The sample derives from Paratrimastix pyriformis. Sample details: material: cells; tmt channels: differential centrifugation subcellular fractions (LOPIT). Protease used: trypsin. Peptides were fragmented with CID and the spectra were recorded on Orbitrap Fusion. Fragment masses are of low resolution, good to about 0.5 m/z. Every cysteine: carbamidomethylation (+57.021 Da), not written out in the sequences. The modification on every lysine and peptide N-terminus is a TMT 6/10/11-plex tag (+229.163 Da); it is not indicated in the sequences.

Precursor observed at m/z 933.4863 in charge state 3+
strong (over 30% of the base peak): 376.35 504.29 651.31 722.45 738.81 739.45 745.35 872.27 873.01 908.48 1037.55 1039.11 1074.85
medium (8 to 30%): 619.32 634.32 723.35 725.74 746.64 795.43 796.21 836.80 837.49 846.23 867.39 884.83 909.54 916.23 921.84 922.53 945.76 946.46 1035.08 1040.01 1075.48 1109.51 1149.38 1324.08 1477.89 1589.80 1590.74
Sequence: ACAGGVPFMDQIITAEWAFQK
Reliability: probable, 90%
PTMs: only the fixed ones; Monoisotopic mass: 2797.4337 Da; Matched intensity: 62%; From protein: RNA-binding protein Y14 (PAPYR_4003, A0ABQ8UN98); Position in protein: 111-131; Specificity: one end was not made by the enzyme; Residues whose order the peaks leave open: A1-V6, P7-I12
Identified fragments: 745.35 -> b6+, 651.31 -> y3+, 1039.11 -> b17++, 1074.85 -> b18++, 908.48 -> y5+, 722.45 -> y4+, 504.29 -> y2+, 738.81 -> b12++, 1037.55 -> y6+, 872.27 -> b15-H2O++, 376.35 -> y1+, 795.43 -> b13++, 946.46 -> b16++, 723.35 -> y4+ iso1, 909.54 -> y5+ iso1, 846.23 -> b14++, 836.80 -> b14-H2O++, 1590.74 -> b13+ iso1, 1589.80 -> b13+, 634.32 -> y3-NH3+